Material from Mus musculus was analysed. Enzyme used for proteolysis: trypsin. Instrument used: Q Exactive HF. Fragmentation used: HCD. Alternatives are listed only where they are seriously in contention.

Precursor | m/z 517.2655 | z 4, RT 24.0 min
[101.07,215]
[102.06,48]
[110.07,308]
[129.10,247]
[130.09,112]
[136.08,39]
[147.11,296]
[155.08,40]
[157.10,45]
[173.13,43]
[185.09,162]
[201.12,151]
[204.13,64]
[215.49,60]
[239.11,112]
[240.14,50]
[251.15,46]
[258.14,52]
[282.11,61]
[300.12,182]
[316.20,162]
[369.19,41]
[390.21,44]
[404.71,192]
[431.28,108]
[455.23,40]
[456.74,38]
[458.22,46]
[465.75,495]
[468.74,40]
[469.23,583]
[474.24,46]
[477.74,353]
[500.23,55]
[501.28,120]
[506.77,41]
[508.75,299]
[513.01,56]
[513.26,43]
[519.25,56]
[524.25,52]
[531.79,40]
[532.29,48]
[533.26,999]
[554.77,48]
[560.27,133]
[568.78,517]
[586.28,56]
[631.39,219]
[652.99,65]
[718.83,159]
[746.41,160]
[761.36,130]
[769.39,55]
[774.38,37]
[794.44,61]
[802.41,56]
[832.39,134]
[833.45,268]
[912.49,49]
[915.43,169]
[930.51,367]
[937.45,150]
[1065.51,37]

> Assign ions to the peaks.
101.07 imm. Q; 102.06 imm. E; 110.07 imm. H; 129.10 y(1)-H2O; 130.09 y(1)-NH3; 147.11 y(1); 157.10 int. PS-CO; 173.13 int. LS-CO; 185.09 int. PS; 201.12 int. LS; 251.15 b(2); 282.11 int. PSD-H2O; 300.12 int. PSD; 316.20 y(5)^2; 369.19 b(6)^2; 404.71 b(7)^2; 431.28 y(3); 456.74 y(8)-H2O^2; 465.75 y(8)^2; 469.23 b(8)^2; 501.28 y(9)^2; 513.01 prec-NH3^4; 524.25 b(9)-H2O^2; 533.26 b(9)^2; 560.27 b(10)-NH3^2; 568.78 b(10)^2; 631.39 y(5); 746.41 y(6); 833.45 y(7); 912.49 y(8)-H2O; 930.51 y(8); 937.45 b(8); 1065.51 b(9)

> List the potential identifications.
{"HLRDQSAEQAPSDLSQRK": "99%"}

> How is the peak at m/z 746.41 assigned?
The ion y(6) gives the peak at m/z 746.41; it corresponds to the last 6 residues (DLSQRK), charge 1+.